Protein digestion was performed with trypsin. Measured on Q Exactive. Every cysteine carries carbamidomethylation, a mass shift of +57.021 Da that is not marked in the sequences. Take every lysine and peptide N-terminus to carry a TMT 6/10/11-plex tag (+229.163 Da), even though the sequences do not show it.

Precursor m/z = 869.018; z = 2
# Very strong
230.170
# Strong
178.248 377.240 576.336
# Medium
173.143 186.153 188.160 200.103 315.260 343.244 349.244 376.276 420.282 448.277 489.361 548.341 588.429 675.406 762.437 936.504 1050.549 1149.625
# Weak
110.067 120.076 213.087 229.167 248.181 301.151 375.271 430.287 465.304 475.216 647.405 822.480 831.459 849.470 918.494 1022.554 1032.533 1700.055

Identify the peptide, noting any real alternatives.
{"FAQVSSSNVVLK": "99%"}

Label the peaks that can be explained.
y1	376.28
y2	489.36
y3	588.43
b1	377.24
b2	448.28
b3	576.34
b4	675.41
b5	762.44
b6	849.47
b7	936.50
b8	1050.55
b9	1149.63
b6-H2O	831.46
b7-H2O	918.49
b8-H2O	1032.53
a1	349.24
a2	420.28
a3	548.34
a4	647.41
a8	1022.55
internal-AQ	200.10
internal-SNV	301.15
intact tag	230.17